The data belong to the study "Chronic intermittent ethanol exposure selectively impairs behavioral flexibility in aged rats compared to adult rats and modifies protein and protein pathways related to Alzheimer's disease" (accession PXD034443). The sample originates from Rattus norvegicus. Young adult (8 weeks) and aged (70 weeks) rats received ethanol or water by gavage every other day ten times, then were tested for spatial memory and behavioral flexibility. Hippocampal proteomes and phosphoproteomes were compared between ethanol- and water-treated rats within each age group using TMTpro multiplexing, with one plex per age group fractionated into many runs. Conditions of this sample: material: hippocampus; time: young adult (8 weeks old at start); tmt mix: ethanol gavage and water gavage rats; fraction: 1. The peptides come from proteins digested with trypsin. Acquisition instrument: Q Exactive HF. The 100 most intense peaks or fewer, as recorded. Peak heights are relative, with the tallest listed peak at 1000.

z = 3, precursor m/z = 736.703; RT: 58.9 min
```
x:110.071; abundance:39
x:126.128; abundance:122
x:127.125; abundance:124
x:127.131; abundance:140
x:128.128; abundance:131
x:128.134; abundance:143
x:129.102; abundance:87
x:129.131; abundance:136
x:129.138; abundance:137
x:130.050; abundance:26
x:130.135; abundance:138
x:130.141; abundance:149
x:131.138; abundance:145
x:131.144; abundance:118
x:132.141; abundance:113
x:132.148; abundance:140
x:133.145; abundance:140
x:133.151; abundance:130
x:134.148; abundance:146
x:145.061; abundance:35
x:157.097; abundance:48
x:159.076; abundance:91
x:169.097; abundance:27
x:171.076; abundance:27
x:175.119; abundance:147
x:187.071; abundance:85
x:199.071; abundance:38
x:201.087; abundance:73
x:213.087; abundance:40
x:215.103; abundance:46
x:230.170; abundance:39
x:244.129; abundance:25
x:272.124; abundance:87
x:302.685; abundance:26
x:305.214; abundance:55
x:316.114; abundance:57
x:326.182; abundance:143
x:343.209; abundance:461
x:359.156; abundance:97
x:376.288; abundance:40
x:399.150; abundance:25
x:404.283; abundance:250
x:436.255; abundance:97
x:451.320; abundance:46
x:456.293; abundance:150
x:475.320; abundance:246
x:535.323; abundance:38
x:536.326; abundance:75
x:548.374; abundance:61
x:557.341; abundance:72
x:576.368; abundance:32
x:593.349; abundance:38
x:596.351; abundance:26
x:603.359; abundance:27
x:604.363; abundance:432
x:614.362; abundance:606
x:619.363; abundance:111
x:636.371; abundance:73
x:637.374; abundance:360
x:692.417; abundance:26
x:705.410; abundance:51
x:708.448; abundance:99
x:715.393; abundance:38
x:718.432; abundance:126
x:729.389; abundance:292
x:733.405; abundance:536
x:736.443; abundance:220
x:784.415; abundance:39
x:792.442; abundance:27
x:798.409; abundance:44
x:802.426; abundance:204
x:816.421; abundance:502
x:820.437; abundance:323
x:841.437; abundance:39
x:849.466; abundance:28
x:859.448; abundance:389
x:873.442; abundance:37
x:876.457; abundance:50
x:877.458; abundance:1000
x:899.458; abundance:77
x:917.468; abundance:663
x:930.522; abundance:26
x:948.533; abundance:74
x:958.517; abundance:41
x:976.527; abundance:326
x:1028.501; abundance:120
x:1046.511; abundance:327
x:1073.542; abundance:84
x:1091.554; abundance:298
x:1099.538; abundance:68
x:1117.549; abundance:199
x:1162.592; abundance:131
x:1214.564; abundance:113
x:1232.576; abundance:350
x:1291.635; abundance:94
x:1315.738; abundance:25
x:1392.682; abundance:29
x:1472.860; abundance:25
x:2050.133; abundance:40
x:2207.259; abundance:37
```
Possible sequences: {"[TMTpro]-VAEESGVDAETSDGTLPAR": "very strong, 99%"}
Calculated mass: 2207.0878 Da; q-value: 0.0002; Protein's organism: Rattus norvegicus; Order taken from the database: P17-A18
Identified fragments: 126.128 reporter; 127.125 reporter; 127.131 reporter; 128.128 reporter; 128.134 reporter; 129.102 internal-GV-CO; 129.131 reporter; 129.138 reporter; 130.135 reporter; 130.141 reporter; 131.138 reporter; 131.144 reporter; 132.141 reporter; 132.148 reporter; 133.145 reporter; 133.151 reporter; 134.148 reporter; 145.061 internal-SG; 157.097 internal-GV; 159.076 internal-GT; 169.097 internal-PA; 175.119 y1; 187.071 internal-DA; 201.087 internal-AE; 215.103 internal-VD; 244.129 internal-SGV; 272.124 internal-GVD; 305.214 tag ion; 316.114 internal-DAE; 326.182 y3-NH3; 343.209 y3; 359.156 internal-SGVD; 376.288 a1; 404.283 b1; 456.293 y4; 475.320 b2; 557.341 y5; 576.368 a3; 596.351 y6-H2O; 604.363 b3; 614.362 y6; 705.410 a4; 715.393 b4-H2O; 729.389 y7; 733.405 b4; 792.442 a5; 798.409 y8-H2O; 802.426 b5-H2O; 816.421 y8; 820.437 b5; 849.466 a6; 859.448 b6-H2O; 877.458 b6; 899.458 y9-H2O; 917.468 y9; 948.533 a7; 958.517 b7-H2O; 976.527 b7; 1028.501 y10-H2O; 1046.511 y10; 1073.542 b8-H2O; 1091.554 b8; 1099.538 y11-H2O; 1117.549 y11; 1162.592 b9; 1214.564 y12-H2O; 1232.576 y12; 1291.635 b10; 1392.682 b11